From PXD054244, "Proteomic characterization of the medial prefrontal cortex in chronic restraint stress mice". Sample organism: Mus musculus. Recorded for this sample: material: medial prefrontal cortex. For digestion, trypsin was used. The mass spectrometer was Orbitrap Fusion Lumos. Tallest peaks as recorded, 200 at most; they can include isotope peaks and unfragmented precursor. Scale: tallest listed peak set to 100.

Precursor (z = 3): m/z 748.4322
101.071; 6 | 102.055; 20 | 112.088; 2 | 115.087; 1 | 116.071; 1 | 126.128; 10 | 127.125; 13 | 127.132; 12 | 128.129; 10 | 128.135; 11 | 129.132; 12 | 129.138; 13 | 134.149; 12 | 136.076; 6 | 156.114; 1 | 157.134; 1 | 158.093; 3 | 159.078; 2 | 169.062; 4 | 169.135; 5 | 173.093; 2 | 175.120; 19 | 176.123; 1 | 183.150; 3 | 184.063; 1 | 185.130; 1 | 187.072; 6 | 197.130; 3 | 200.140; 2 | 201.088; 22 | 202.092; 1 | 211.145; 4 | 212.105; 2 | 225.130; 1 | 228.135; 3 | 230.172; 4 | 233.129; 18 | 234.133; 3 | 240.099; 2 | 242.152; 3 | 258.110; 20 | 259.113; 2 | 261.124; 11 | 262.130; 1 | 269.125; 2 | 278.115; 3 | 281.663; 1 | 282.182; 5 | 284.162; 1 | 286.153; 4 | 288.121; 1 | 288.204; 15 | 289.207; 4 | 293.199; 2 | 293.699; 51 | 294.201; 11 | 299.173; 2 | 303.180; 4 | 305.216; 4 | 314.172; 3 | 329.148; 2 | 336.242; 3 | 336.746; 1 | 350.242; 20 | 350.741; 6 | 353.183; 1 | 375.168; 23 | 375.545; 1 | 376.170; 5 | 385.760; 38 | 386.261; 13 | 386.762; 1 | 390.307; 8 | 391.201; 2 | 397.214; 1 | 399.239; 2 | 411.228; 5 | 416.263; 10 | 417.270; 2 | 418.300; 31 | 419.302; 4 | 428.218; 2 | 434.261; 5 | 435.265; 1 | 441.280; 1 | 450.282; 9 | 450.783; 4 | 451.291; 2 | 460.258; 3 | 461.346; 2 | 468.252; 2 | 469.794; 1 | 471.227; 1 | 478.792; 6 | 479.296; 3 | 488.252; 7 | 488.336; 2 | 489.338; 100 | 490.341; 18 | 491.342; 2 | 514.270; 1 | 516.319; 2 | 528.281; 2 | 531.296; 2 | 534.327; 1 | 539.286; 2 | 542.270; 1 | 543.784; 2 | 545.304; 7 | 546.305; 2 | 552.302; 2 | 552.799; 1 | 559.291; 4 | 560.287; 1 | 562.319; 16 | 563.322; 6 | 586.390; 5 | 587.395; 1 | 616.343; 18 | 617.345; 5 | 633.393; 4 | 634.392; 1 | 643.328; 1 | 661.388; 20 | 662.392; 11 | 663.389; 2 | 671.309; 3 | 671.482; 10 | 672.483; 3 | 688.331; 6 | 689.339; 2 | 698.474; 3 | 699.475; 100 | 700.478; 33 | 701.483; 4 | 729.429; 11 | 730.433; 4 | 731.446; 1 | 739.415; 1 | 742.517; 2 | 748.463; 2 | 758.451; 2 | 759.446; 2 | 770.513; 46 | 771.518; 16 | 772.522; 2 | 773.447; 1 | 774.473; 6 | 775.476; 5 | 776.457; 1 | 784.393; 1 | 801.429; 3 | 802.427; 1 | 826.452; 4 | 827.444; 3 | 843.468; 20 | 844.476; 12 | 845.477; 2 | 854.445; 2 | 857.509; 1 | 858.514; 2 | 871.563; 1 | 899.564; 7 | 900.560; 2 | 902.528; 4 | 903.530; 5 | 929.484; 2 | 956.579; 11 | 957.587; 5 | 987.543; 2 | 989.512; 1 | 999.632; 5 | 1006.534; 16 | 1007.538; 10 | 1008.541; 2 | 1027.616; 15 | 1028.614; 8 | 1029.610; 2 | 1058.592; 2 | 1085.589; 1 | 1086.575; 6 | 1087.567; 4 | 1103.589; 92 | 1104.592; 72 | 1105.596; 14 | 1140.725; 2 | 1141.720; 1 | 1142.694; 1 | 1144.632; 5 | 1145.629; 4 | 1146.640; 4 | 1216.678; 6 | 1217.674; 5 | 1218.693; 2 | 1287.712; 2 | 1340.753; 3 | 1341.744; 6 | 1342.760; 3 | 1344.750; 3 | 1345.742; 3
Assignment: (tmtpro)-IAPLAEGALPYNLAELQR [0.99]
Precursor error: +4.5 ppm
Intensity explained: 73%
Bonds covered: 17 of 17
From protein: Electrogenic aspartate/glutamate antiporter SLC25A12, mitochondrial (Slc25a12, Q8BH59)
Protein positions: 292-309
Protein's organism: Mus musculus
Observed mass: 2242.275 Da
Order taken from the database: none
Peaks accounted for: 175.120 -> y1 | 303.180 -> y2 | 416.263 -> y3 | 545.304 -> y4 | 616.343 -> y5 | 729.429 -> y6 | 843.468 -> y7 | 1006.534 -> y8 | 1103.589 -> y9 | 552.302 -> y9++ | 1216.678 -> y10 | 1287.712 -> y11 | 418.300 -> b1 | 489.338 -> b2 | 586.390 -> b3 | 699.475 -> b4 | 770.513 -> b5 | 899.564 -> b6 | 956.579 -> b7 | 1027.616 -> b8 | 158.093 -> y1-NH3 | 286.153 -> y2-NH3 | 399.239 -> y3-NH3 | 528.281 -> y4-NH3 | 826.452 -> y7-NH3 | 989.512 -> y8-NH3 | 543.784 -> y9-NH3++ | 390.307 -> a1 | 461.346 -> a2 | 671.482 -> a4 | 742.517 -> a5 | 871.563 -> a6 | 157.134 -> LA-CO internal | 159.078 -> EG-CO internal | 169.062 -> EG-H2O internal | 173.093 -> AE-CO internal | 183.150 -> PL-CO internal | 185.130 -> LA internal | 187.072 -> EG internal | 200.140 -> NL-CO internal | 201.088 -> AE internal | 211.145 -> PL internal | 228.135 -> NL internal | 233.129 -> PY-CO internal | 240.099 -> AEG-H2O internal | 242.152 -> LQ internal | 258.110 -> AEG internal | 261.124 -> PY internal | 278.115 -> YN internal | 282.182 -> APL internal | 299.173 -> NLA internal | 314.172 -> LAE internal | 329.148 -> AEGA internal | 375.168 -> PYN internal | 391.201 -> YNL internal | 411.228 -> PLAE internal | 428.218 -> NLAE internal | 488.252 -> LPYN internal | 539.286 -> PLAEGA internal | 559.291 -> PYNLA internal | 688.331 -> PYNLAE internal | 101.071 -> Imm-Q | 102.055 -> Imm-E | 112.088 -> Imm-R-NH3 | 136.076 -> Imm-Y | 305.216 -> whole tag | 126.128 -> tag reporter | 127.125 -> tag reporter | 127.132 -> tag reporter | 128.129 -> tag reporter | 128.135 -> tag reporter | 129.132 -> tag reporter | 129.138 -> tag reporter | 134.149 -> tag reporter | 176.123 -> y1 M+1 | 202.092 -> AE internal M+1 | 234.133 -> PY-CO internal M+1 | 259.113 -> AEG internal M+1 | 262.130 -> PY internal M+1 | 376.170 -> PYN internal M+1 | 417.270 -> y3 M+1 | 419.302 -> b1 M+1 | 490.341 -> b2 M+1 | 491.342 -> b2 M+2 | 546.305 -> y4 M+1 | 552.799 -> y9++ M+1 | 587.395 -> b3 M+1 | 617.345 -> y5 M+1 | 672.483 -> a4 M+1 | 689.339 -> PYNLAE internal M+1 | 700.478 -> b4 M+1 | 701.483 -> b4 M+2 | 730.433 -> y6 M+1 | 771.518 -> b5 M+1 | 772.522 -> b5 M+2 | 844.476 -> y7 M+1 | 845.477 -> y7 M+2 | 900.560 -> b6 M+1 | 957.587 -> b7 M+1 | 1007.538 -> y8 M+1 | 1008.541 -> y8 M+2 | 1028.614 -> b8 M+1 | 1029.610 -> b8 M+2 | 1104.592 -> y9 M+1 | 1105.596 -> y9 M+2 | 1217.674 -> y10 M+1
Probable second peptide in the scan: (tmtpro)-EQVLQPVSAEVLELDIR/3 at m/z 748.10, with 288.204 -> y2 | 516.319 -> y4 | 562.319 -> b2 | 661.388 -> b3 | 774.473 -> b4 | 857.509 -> y7 | 902.528 -> b5 | 1144.632 -> y10 | 1340.753 -> y12